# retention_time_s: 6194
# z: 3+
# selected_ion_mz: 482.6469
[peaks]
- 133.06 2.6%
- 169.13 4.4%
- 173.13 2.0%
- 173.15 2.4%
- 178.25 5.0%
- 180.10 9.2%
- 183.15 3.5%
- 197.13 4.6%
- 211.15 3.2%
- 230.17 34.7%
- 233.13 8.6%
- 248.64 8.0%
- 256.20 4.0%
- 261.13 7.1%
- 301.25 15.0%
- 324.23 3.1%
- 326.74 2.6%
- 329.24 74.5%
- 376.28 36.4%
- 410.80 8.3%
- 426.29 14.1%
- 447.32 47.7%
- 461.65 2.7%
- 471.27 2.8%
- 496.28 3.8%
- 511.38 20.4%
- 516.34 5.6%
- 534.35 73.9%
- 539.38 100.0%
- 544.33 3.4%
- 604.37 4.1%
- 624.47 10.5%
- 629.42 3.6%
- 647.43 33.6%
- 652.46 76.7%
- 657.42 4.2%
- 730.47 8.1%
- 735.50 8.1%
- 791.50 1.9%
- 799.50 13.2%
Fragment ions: 183.15 internal-PI-CO; 211.15 internal-PI; 230.17 cleaved tag; 233.13 internal-LM[+15.9949]-CO; 261.13 internal-LM[+15.9949]; 301.25 a1; 324.23 internal-PIL; 329.24 b1; 376.28 y1; 426.29 b2; 447.32 y2; 471.27 internal-PILM[+15.9949]; 511.38 a3; 516.34 y3-H2O; 534.35 y3; 539.38 b3; 624.47 a4; 629.42 y4-H2O; 647.43 y4; 652.46 b4; 730.47 y5-CH4SO; 735.50 b5-CH4SO; 799.50 b5
Candidate sequences:
#1 [+229.1629]-VPILM[+15.9949]LSAK[+229.1629]: 80%
#2 [+229.1629]-VPIIM[+15.9949]LSAK[+229.1629]: 20%

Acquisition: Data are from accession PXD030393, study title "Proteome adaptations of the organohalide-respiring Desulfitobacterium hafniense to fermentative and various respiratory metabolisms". This sample is of Desulfitobacterium hafniense DCB-2 origin. Sample details: strain: DCB-2; material: cells; extract: OFF-Gel peptide fraction; fraction: 12. Enzyme used for proteolysis: trypsin. Spectra from Orbitrap Fusion Lumos, fragmentation method HCD.